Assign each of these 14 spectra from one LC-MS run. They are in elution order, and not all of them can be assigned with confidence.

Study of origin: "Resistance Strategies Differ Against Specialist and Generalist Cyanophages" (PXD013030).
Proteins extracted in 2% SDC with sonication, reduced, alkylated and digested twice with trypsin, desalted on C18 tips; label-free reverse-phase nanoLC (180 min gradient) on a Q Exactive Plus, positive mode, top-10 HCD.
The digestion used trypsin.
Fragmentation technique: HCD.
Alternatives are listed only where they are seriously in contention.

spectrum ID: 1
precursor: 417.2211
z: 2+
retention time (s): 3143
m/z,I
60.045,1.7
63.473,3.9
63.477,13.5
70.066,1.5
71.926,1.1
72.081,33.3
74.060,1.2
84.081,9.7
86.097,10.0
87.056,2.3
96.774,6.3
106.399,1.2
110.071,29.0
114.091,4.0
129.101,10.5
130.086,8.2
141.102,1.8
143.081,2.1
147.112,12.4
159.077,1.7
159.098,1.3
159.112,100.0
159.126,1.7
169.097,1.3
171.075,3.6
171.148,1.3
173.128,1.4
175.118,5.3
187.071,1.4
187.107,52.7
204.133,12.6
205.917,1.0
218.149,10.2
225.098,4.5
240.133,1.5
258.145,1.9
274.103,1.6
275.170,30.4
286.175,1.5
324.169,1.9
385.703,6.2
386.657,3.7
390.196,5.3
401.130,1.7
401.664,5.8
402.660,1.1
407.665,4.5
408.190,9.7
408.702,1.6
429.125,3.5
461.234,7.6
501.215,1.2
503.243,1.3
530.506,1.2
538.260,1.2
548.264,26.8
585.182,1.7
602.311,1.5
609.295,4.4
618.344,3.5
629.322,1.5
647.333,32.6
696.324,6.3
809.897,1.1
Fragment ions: 147.112 = y1 +K, 218.149 = y2 +A, 390.196 = y3 +D[+57.0215], 461.234 = y4 +A, 548.264 = y5 +S, 647.333 = y6 +V, 324.169 = y6 2+, 187.107 = b2 +SV, 286.175 = b3 +V, 129.101 = y1-H2O, 130.086 = y1-NH3, 629.322 = y6-H2O, 169.097 = b2-H2O, 60.045 = a1, 159.112 = a2, 159.077 = SA internal, 240.133 = VSA-H2O internal, 258.145 = VSA internal, 72.081 = imm(V), 84.081 = imm(K-NH3)
Best match: SVVSAD[+57.0215]AK
Confidence in the match: 0.60
Next best: none
Precursor neutral mass: 832.428 Da

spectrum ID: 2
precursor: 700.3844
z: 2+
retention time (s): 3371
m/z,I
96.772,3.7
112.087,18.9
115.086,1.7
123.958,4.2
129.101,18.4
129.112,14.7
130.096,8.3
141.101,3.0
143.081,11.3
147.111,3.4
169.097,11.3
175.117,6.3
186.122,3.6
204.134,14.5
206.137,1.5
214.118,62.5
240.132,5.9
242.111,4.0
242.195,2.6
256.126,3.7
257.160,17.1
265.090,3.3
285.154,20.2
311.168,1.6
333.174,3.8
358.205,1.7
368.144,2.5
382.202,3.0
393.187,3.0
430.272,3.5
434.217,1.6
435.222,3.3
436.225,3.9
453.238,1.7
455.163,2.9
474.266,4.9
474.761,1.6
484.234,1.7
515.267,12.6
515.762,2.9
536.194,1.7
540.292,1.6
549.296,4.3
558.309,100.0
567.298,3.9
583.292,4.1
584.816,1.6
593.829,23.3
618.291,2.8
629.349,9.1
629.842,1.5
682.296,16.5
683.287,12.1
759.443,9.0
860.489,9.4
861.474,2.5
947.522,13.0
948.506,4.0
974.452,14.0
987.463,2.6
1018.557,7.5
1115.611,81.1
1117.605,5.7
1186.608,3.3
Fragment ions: 175.117 = y1 +R, 430.272 = y4 +GVV, 759.443 = y7 +GSK[+57.0215], 860.489 = y8 +T, 947.522 = y9 +S, 474.266 = y9 2+, 1018.557 = y10 +A, 1115.611 = y11 +P, 558.309 = y11 2+, 593.829 = y12 2+ +A, 629.349 = y13 2+ +A, 143.081 = b2 +AA, 214.118 = b3 +A, 285.154 = b4 +A, 382.202 = b5 +P, 453.238 = b6 +A, 257.160 = y2-NH3, 549.296 = y11-H2O 2+, 584.816 = y12-H2O 2+, 115.086 = a2, 186.122 = a3, 141.101 = AP-CO internal, 169.097 = AP internal, 240.132 = AAP internal, 256.126 = PAS internal, 311.168 = AAAP internal, 112.087 = imm(R-NH3), 129.112 = imm(R)
Best match: AAAAPASTGSK[+57.0215]GVVR
Confidence in the match: 0.70
Next best: none
Precursor neutral mass: 1398.754 Da

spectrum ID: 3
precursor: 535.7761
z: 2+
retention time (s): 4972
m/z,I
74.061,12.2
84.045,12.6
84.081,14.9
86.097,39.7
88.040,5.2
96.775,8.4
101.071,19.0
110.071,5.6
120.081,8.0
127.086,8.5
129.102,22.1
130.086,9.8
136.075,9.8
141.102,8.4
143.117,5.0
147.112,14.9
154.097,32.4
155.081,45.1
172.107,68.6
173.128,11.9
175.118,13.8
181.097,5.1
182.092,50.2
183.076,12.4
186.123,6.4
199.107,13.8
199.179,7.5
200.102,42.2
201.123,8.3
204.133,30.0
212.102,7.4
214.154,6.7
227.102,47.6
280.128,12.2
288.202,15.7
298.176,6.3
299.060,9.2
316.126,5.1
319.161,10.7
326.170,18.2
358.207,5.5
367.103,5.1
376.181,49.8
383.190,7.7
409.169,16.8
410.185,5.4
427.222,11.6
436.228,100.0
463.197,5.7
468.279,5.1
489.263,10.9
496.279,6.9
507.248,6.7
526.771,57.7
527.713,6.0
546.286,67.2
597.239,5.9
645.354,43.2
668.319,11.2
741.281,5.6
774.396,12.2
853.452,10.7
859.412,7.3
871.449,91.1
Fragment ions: 147.112 = y1 +K, 319.161 = y2 +D[+57.0215], 376.181 = y3 +G, 489.263 = y4 +I, 546.286 = y5 +G, 645.354 = y6 +V, 774.396 = y7 +E, 871.449 = y8 +P, 436.228 = y8 2+, 200.102 = b2 +QA, 129.102 = y1-H2O, 130.086 = y1-NH3, 427.222 = y8-H2O 2+, 182.092 = b2-H2O, 183.076 = b2-NH3, 280.128 = b3-NH3, 409.169 = b4-NH3, 101.071 = a1, 172.107 = a2, 526.771 = precursor-H2O 2+, 199.107 = PE-CO internal, 227.102 = PE internal, 326.170 = PEV internal, 383.190 = PEVG internal, 84.045 = imm(E-H2O), 84.081 = imm(K-NH3), 86.097 = imm(L/I)
Best match: QAPEVGIGD[+57.0215]K
Confidence in the match: 0.75
Next best: none
Precursor neutral mass: 1069.538 Da

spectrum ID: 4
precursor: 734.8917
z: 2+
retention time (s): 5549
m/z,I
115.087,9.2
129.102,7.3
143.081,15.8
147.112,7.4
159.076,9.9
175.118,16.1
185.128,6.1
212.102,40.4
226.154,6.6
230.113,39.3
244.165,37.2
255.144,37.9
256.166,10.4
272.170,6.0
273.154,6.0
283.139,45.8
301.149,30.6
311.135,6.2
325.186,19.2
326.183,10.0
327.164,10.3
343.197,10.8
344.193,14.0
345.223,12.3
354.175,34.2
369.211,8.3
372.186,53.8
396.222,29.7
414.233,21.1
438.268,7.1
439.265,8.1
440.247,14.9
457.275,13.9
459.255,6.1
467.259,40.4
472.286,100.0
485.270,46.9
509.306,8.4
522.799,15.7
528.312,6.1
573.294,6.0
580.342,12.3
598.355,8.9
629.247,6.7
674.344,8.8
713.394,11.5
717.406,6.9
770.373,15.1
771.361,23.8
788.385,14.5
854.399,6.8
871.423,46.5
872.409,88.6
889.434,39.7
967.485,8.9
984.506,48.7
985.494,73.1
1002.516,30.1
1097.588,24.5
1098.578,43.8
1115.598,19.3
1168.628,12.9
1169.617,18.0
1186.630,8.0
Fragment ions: 147.112 = y1 +K, 244.165 = y2 +P, 459.255 = y4 +SQ, 573.294 = y5 +N, 674.344 = y6 +T, 788.385 = y7 +N, 871.423 = y8 +T[-18.0106], 984.506 = y9 +I, 1097.588 = y10 +L, 1168.628 = y11 +A, 143.081 = b2 +AA, 230.113 = b3 +S, 301.149 = b4 +A, 372.186 = b5 +A, 485.270 = b6 +L, 598.355 = b7 +I, 129.102 = y1-H2O, 226.154 = y2-H2O, 770.373 = y7-H2O, 771.361 = y7-NH3, 854.399 = y8-NH3, 967.485 = y9-NH3, 212.102 = b3-H2O, 283.139 = b4-H2O, 354.175 = b5-H2O, 467.259 = b6-H2O, 580.342 = b7-H2O, 115.087 = a2, 273.154 = a4, 344.193 = a5, 457.275 = a6, 159.076 = AS internal, 185.128 = AL internal, 256.166 = AAL internal, 343.197 = SAAL internal
Best match: AASAALIT[-18.0106]NTNSQPK
Confidence in the match: 0.85
Next best: none
Mods: dehydration on T8
Chemical formula: C62H105N19O22
Intensity explained: 52%
Bonds covered: 12 of 14
Precursor neutral mass: 1467.769 Da

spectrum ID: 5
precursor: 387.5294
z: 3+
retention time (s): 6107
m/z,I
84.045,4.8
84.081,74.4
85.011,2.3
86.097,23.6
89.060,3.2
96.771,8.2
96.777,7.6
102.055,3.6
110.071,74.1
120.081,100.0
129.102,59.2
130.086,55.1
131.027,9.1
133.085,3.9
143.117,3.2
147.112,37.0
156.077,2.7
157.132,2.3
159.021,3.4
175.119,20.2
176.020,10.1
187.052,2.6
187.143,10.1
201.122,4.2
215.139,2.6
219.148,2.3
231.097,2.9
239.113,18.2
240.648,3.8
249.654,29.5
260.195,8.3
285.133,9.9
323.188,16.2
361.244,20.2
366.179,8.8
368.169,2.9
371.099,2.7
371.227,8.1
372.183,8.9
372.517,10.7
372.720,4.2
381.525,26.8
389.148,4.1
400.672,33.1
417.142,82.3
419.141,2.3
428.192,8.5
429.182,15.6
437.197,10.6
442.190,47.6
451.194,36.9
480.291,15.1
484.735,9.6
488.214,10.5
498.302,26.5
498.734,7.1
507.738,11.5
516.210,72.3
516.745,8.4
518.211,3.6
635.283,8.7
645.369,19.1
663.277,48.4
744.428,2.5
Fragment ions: 147.112 = y1 +K, 260.195 = y2 +L, 361.244 = y3 +T, 498.302 = y4 +H, 249.654 = y4 2+, 645.369 = y5 +F, 323.188 = y5 2+, 372.720 = y6 2+ +V, 417.142 = b4, 516.210 = b5 +V, 663.277 = b6 +F, 400.672 = b7 2+ +H, 451.194 = b8 2+ +T, 507.738 = b9 2+ +L, 129.102 = y1-H2O, 130.086 = y1-NH3, 480.291 = y4-H2O, 240.648 = y4-H2O 2+, 187.052 = b2-H2O, 442.190 = b8-H2O 2+, 498.734 = b9-H2O 2+, 389.148 = a4, 488.214 = a5, 635.283 = a6, 381.525 = precursor-H2O 3+, 187.143 = TL-CO internal, 215.139 = TL internal, 239.113 = HT internal, 285.133 = FH internal, 84.081 = imm(K-NH3), 86.097 = imm(L/I), 110.071 = imm(H), 120.081 = imm(F)
Best match: M[+15.9949]GTE[-18.0106]VFHTLK
Confidence in the match: 0.60
Next best: M[+15.9949]GT[-18.0106]EVFHTLK - 0.30
Positional isomers that this scan does not fully resolve.
Precursor neutral mass: 1159.566 Da

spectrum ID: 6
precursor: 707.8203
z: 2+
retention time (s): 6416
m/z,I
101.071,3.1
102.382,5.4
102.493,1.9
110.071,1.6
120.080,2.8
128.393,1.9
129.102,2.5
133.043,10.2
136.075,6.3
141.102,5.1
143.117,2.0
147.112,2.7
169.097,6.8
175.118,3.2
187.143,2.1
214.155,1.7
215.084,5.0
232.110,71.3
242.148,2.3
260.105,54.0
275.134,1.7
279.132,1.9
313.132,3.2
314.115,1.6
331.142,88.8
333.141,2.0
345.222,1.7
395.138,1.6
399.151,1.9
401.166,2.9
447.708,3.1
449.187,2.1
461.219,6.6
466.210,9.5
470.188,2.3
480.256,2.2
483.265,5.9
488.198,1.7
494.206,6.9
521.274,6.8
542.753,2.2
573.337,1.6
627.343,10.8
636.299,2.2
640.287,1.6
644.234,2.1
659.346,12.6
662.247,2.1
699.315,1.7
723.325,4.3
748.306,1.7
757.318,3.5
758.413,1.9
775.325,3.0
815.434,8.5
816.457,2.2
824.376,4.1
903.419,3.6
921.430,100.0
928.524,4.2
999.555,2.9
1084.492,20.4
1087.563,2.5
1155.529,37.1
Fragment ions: 147.112 = y1 +K, 521.274 = y4 +C[+57.0215]TI, 636.299 = y5 +D, 723.325 = y6 +S, 824.376 = y7 +T, 921.430 = y8 +P, 461.219 = y8 2+, 1084.492 = y9 +Y, 542.753 = y9 2+, 1155.529 = y10 +A, 260.105 = b2 +C[+57.0215]V, 331.142 = b3 +A, 494.206 = b4 +Y, 129.102 = y1-H2O, 903.419 = y8-H2O, 313.132 = b3-H2O, 133.043 = a1, 232.110 = a2, 466.210 = a4, 401.166 = PTSD internal, 136.075 = imm(Y)
Best match: C[+57.0215]VAYPTSDC[+57.0215]TIK
Confidence in the match: 0.99
Next best: none
Mods: carbamidomethylation on C1 and carbamidomethylation on C9
Chemical formula: C59H95N15O21S2
Intensity explained: 76%
Bonds covered: 8 of 11
Precursor neutral mass: 1413.626 Da
Peptide ends: one end was not made by the enzyme

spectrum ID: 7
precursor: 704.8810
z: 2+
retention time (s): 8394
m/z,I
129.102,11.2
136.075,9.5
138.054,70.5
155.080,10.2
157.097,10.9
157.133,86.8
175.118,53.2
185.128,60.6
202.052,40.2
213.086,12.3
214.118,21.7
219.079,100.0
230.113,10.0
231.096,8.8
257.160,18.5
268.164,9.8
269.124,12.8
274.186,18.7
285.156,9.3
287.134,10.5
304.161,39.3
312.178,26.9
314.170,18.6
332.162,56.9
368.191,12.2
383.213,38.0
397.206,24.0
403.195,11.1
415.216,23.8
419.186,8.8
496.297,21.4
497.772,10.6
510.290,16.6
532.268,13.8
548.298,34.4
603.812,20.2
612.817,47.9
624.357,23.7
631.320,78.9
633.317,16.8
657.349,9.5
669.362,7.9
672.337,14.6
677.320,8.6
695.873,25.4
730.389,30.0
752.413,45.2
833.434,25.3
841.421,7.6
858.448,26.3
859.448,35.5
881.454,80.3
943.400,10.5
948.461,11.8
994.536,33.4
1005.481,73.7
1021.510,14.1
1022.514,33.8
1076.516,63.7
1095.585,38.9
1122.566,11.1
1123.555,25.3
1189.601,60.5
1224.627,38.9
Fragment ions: no ion series assigned
Best match: unidentified
Precursor neutral mass: 1407.747 Da

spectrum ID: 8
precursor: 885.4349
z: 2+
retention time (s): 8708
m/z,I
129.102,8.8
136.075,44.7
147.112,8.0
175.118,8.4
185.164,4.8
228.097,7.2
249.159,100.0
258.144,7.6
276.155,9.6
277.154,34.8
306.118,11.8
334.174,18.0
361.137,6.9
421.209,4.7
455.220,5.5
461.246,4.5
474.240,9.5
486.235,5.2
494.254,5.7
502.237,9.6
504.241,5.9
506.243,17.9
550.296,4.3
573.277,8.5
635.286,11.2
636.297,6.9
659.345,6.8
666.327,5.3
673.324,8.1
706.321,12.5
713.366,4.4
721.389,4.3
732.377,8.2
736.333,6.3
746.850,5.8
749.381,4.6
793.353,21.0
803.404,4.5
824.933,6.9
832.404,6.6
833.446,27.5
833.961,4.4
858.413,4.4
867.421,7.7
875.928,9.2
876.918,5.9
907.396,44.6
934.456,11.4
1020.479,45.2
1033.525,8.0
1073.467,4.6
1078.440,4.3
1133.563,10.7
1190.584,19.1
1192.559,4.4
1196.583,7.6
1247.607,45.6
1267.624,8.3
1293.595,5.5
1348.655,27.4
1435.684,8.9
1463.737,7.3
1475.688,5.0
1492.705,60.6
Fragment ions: 147.112 = y1 +K, 276.155 = y2 +E, 506.243 = y4 +TE, 635.286 = y5 +E, 706.321 = y6 +A, 793.353 = y7 +S, 907.396 = y8 +N, 1020.479 = y9 +L, 1133.563 = y10 +L, 1190.584 = y11 +G, 1247.607 = y12 +G, 1348.655 = y13 +T, 1435.684 = y14 +S, 1492.705 = y15 +G, 746.850 = y15 2+, 803.404 = y16 2+ +L, 277.154 = b2 +YL, 334.174 = b3 +G, 421.209 = b4 +S, 636.297 = b7 +TGG, 749.381 = b8 +L, 129.102 = y1-H2O, 258.144 = y2-H2O, 504.241 = b5-H2O, 1475.688 = b15-H2O, 249.159 = a2, 721.389 = a8, 875.928 = precursor-H2O 2+, 136.075 = imm(Y)
Best match: YLGSTGGLLNSAETEEK at M+1
Confidence in the match: 0.99
Next best: none
Mods: none
Chemical formula: C75H121N19O30
Intensity explained: 70%
Bonds covered: 15 of 16
Precursor neutral mass: 1768.855 Da (M+1 peak)

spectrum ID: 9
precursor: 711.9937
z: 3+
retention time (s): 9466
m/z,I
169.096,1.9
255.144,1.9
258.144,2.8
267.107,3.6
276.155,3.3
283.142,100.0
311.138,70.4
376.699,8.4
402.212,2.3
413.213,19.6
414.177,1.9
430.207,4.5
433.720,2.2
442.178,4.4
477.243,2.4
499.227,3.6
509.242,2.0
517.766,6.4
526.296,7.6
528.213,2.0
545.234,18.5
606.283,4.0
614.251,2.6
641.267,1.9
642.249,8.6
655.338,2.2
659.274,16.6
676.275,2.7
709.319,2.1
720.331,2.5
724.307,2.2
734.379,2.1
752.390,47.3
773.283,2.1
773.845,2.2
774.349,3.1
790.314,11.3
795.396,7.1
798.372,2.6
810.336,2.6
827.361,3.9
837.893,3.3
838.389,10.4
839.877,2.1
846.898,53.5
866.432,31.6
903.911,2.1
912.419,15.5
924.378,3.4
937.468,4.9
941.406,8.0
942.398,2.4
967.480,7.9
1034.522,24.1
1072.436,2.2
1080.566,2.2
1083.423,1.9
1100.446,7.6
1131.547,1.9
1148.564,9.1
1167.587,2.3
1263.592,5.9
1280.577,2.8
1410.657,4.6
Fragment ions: 655.338 = y5, 752.390 = y6 +P, 376.699 = y6 2+, 866.432 = y7 +N, 433.720 = y7 2+, 937.468 = y8 +A, 1034.522 = y9 +P, 517.766 = y9 2+, 1148.564 = y10 +N, 1263.592 = y11 +D, 1410.657 = y12 +F, 798.372 = y14 2+ +GQ, 846.898 = y15 2+ +P, 912.419 = y16 2+ +M, 311.138 = b2 +YF, 442.178 = b3 +M, 724.307 = b6 +PGQ, 1100.446 = b9 +FDN, 734.379 = y6-H2O, 1131.547 = y10-NH3, 837.893 = y15-H2O 2+, 838.389 = y15-NH3 2+, 903.911 = y16-NH3 2+, 1083.423 = b9-NH3, 283.142 = a2, 414.177 = a3, 1072.436 = a9, 169.096 = PA internal, 509.242 = E[-18.0106]IHF internal
Best match: YFMPGQFDNPANPE[-18.0106]IHFK
Confidence in the match: 0.30
Next best: none
Precursor neutral mass: 2132.959 Da

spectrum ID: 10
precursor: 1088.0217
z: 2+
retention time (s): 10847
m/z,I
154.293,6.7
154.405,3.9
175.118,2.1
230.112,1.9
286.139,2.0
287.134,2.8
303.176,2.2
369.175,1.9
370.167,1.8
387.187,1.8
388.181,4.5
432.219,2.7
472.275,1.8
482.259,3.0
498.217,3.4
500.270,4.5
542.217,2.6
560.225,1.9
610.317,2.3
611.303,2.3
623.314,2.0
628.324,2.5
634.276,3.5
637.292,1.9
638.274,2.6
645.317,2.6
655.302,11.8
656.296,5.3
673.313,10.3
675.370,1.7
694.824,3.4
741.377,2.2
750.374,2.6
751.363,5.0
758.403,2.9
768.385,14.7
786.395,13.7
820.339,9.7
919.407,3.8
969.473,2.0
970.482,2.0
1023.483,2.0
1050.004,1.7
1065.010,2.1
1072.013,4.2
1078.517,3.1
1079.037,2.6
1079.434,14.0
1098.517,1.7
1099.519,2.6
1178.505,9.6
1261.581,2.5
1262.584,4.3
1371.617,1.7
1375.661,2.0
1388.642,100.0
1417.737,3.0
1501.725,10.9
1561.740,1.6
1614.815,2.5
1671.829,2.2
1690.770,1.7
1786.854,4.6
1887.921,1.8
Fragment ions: 175.118 = y1 +R, 303.176 = y2 +Q, 432.219 = y3 +E, 634.276 = y5 +SD, 820.339 = y7 +GE, 919.407 = y8 +V, 1079.434 = y9 +C[+57.0215], 1178.505 = y10 +V, 1388.642 = y12 +PI, 694.824 = y12 2+, 1501.725 = y13 +I, 751.363 = y13 2+, 1614.815 = y14 +L, 1671.829 = y15 +G, 1786.854 = y16 +N[+0.9840], 287.134 = b3 +SAQ, 388.181 = b4 +T, 560.225 = b6 +N[+0.9840]G, 673.313 = b7 +L, 786.395 = b8 +I, 637.292 = y11-H2O 2+, 1371.617 = y12-NH3, 370.167 = b4-H2O, 542.217 = b6-H2O, 655.302 = b7-H2O, 768.385 = b8-H2O, 645.317 = a7, 758.403 = a8, 1078.517 = precursor-H2O 2+, 230.112 = QT internal, 286.139 = N[+0.9840]GL internal, 387.187 = TN[+0.9840]GL internal
Best match: SAQTN[+0.9840]GLIPIVC[+57.0215]VGESDEQR at M+1
Confidence in the match: 0.90
Next best: none
Mods: deamidation on N5 and carbamidomethylation on C12
Chemical formula: C89H148N26O35S
Intensity explained: 75%
Bonds covered: 14 of 19
Precursor neutral mass: 2174.029 Da (M+1 peak)

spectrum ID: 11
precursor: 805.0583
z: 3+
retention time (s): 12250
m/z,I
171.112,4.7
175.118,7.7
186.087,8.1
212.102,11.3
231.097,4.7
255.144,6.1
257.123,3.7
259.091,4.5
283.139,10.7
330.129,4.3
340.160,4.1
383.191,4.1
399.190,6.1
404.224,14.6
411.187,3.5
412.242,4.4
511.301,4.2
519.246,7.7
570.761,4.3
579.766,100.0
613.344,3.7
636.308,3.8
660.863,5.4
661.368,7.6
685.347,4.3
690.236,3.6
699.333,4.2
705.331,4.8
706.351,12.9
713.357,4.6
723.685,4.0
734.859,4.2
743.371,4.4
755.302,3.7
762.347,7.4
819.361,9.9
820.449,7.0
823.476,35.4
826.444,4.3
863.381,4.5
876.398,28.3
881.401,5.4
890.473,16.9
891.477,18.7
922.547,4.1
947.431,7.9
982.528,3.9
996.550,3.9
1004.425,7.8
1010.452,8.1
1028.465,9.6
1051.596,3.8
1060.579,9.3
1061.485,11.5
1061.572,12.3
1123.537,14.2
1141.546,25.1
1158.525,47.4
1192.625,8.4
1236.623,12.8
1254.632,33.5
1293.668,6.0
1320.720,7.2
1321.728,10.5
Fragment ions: 175.118 = y1 +R, 613.344 = y5, 823.476 = y7 +PL, 412.242 = y7 2+, 922.547 = y8 +V, 1051.596 = y9 +E, 1320.720 = y12 +PTA, 660.863 = y12 2+, 690.236 = b6, 661.368 = y12 2+ 13C, 1321.728 = y12 13C
Best match: C[+57.0215]ADDDLWLTPTAEVPLTSLHR at M+3
Confidence in the match: 0.85
Next best: none
Mods: carbamidomethylation on C1
Chemical formula: C105H164N28O35S
Intensity explained: 14%
Bonds covered: 7 of 20
Precursor neutral mass: 2412.153 Da (M+3 peak)

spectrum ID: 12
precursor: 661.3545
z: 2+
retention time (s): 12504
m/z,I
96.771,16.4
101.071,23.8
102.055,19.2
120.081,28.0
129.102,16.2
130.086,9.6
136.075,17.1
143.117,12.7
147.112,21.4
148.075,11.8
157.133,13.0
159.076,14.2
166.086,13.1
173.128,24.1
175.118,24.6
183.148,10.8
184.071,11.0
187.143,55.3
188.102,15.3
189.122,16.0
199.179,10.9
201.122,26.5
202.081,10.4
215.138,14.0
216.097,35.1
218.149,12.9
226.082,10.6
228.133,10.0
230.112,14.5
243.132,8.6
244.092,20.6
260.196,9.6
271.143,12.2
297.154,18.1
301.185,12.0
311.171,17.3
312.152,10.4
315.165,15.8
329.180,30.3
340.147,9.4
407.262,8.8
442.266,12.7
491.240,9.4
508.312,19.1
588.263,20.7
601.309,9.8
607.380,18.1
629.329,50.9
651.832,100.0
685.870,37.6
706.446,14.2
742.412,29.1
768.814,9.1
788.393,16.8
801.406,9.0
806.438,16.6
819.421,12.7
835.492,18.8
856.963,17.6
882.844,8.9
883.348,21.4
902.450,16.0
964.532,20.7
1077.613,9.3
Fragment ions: 147.112 = y1 +K, 260.196 = y2 +L, 407.262 = y3 +F, 508.312 = y4 +T, 607.380 = y5 +V, 706.446 = y6 +V, 835.492 = y7 +E, 964.532 = y8 +E, 1077.613 = y9 +L, 244.092 = b2 +QD, 129.102 = y1-H2O, 130.086 = y1-NH3, 226.082 = b2-H2O, 340.147 = b3-NH3, 101.071 = a1, 216.097 = a2, 329.180 = a3, 102.055 = imm(E), 120.081 = imm(F)
Best match: QDLEEVVTFLK at M+1
Confidence in the match: 0.99
Next best: none
Mods: none
Chemical formula: C60H97N13O20
Intensity explained: 29%
Bonds covered: 9 of 10
Precursor neutral mass: 1320.694 Da (M+1 peak)

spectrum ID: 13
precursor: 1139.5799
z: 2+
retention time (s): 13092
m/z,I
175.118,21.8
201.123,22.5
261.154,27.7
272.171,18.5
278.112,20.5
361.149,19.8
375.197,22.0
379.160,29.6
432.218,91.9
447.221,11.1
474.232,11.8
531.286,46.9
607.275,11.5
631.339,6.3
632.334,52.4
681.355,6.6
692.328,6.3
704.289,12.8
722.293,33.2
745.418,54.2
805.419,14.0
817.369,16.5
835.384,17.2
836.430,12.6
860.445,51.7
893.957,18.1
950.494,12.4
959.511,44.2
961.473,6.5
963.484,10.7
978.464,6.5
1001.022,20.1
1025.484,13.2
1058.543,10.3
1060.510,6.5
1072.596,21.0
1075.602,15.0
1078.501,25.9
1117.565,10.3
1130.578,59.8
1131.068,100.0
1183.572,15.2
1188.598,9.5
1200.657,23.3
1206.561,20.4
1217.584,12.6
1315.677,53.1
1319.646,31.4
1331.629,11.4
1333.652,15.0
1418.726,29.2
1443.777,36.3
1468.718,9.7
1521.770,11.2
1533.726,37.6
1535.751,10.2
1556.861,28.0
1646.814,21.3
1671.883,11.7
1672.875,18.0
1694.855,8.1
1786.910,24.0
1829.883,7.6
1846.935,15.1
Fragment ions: 261.154 = y2 +NK, 375.197 = y3 +N, 432.218 = y4 +G, 531.286 = y5 +V, 632.334 = y6 +T, 745.418 = y7 +L, 860.445 = y8 +D, 959.511 = y9 +V, 1072.596 = y10 +I, 1200.657 = y11 +Q, 1315.677 = y12 +D, 1443.777 = y13 +K, 1556.861 = y14 +L, 1671.883 = y15 +D, 1786.910 = y16 +D, 893.957 = y16 2+, 950.494 = y17 2+ +I, 1001.022 = y18 2+ +T, 278.112 = b2 +YN, 379.160 = b3 +T, 607.275 = b5 +ID, 722.293 = b6 +D, 835.384 = b7 +L, 963.484 = b8 +K, 1078.501 = b9 +D, 1206.561 = b10 +Q, 1319.646 = b11 +I, 1533.726 = b13 +VD, 1646.814 = b14 +L, 1846.935 = b16 +TV, 361.149 = b3-H2O, 474.232 = b4-H2O, 704.289 = b6-H2O, 817.369 = b7-H2O, 1130.578 = precursor-H2O 2+, 1131.068 = precursor-NH3 2+, 201.123 = TV internal, 1672.875 = y15 13C
Best match: YNTIDDLKDQIVDLTVGNNK
Confidence in the match: 0.99
Next best: none
Mods: none
Chemical formula: C98H160N26O36
Intensity explained: 79%
Bonds covered: 17 of 19
Precursor neutral mass: 2277.145 Da
Peptide ends: one end was not made by the enzyme

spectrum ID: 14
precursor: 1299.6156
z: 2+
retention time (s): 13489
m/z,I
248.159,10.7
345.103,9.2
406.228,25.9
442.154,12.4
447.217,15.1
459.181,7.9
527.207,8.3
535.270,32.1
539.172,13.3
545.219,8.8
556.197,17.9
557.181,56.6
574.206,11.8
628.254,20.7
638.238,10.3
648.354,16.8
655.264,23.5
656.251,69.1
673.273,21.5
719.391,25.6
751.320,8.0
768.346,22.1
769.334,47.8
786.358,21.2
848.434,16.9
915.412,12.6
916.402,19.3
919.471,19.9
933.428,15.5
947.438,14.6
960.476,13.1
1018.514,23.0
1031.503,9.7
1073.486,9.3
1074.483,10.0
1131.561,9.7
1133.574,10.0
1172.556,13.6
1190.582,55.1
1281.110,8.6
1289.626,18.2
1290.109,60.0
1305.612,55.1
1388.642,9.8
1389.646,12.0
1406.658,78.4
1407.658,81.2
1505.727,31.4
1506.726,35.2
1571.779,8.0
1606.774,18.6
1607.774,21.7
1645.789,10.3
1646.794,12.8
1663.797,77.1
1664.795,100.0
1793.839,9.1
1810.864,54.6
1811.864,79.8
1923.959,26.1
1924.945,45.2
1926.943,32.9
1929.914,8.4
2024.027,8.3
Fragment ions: 248.159 = y2 +TK, 406.228 = y4 +SA, 535.270 = y5 +E, 648.354 = y6 +I, 719.391 = y7 +A, 848.434 = y8 +E, 919.471 = y9 +A, 1133.574 = y11 +DV, 1305.612 = y13 +N[+0.9840]G, 1505.727 = y15 +VT, 1606.774 = y16 +T, 1663.797 = y17 +G, 1810.864 = y18 +F, 1923.959 = y19 +L, 459.181 = b5, 574.206 = b6 +D, 673.273 = b7 +V, 786.358 = b8 +L, 933.428 = b9 +F, 1645.789 = y17-H2O, 1793.839 = y18-NH3, 442.154 = b5-NH3, 556.197 = b6-H2O, 557.181 = b6-NH3, 655.264 = b7-H2O, 656.251 = b7-NH3, 768.346 = b8-H2O, 769.334 = b8-NH3, 915.412 = b9-H2O, 916.402 = b9-NH3, 1073.486 = b11-H2O, 1172.556 = b12-H2O, 1290.109 = precursor-NH3 2+, 345.103 = GGDD internal, 1074.483 = b11-H2O 13C, 1506.726 = y15 13C, 1607.774 = y16 13C, 1646.794 = y17-H2O 13C, 1664.795 = y17 13C, 1811.864 = y18 13C
Best match: QTGGDDVLFGTVTN[+0.9840]GDVAEAIESATK at M+2
Confidence in the match: 0.90
Next best: none
Mods: deamidation on N14
Chemical formula: C109H174N28O45
Intensity explained: 69%
Bonds covered: 16 of 25
Precursor neutral mass: 2597.217 Da (M+2 peak)